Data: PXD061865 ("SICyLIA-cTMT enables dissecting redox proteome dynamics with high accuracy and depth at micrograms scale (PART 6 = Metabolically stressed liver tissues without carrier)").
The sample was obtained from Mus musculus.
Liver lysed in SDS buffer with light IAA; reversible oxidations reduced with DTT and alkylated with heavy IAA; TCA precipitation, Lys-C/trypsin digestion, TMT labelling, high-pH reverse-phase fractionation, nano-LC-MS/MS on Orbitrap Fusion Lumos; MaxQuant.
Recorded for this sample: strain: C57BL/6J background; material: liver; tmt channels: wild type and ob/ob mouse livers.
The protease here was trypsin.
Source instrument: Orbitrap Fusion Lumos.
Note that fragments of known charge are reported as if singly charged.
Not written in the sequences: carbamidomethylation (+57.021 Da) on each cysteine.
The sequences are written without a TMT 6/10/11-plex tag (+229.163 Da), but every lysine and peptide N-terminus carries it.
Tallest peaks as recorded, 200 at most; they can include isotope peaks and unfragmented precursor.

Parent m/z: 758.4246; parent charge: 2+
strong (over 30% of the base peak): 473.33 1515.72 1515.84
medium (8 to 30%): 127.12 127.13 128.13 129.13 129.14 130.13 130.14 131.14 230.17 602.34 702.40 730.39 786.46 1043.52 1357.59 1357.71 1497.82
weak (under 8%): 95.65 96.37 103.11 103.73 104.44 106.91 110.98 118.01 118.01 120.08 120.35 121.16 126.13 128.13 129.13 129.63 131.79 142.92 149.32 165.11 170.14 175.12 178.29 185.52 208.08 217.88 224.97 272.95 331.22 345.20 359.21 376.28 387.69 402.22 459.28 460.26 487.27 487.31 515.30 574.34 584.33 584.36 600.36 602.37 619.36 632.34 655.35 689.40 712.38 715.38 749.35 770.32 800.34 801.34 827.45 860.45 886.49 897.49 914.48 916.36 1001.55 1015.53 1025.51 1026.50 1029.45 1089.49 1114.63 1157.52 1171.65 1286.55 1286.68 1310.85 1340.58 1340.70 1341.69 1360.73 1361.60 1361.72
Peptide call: DGLSQPSEPK
Assignment confidence: 99%
Not ruled out: -
Matched intensity: 73%; From protein: Nucleolar RNA helicase 2 (Ddx21, Q9JIK5); Residues: 223-232
Peak identities: 376.28 is y1; 473.33 is y2; 602.37 is y3; 689.40 is y4; 786.46 is y5; 1001.55 is y7; 1114.63 is y8; 1171.65 is y9; 345.20 is b1; 402.22 is b2; 515.30 is b3; 602.34 is b4; 730.39 is b5; 827.45 is b6; 914.48 is b7; 1043.52 is b8; 584.36 is y3-H2O; 897.49 is y6-NH3; 584.33 is b4-H2O; 712.38 is b5-H2O; 1025.51 is b8-H2O; 487.31 is a3; 574.34 is a4; 702.40 is a5; 886.49 is a7; 1015.53 is a8; 1515.84 is precursor; 230.17 is tag ion; 126.13 is reporter; 127.12 is reporter; 127.13 is reporter; 128.13 is reporter; 128.13 is reporter; 129.13 is reporter; 129.13 is reporter; 129.14 is reporter; 130.13 is reporter; 130.14 is reporter; 131.14 is reporter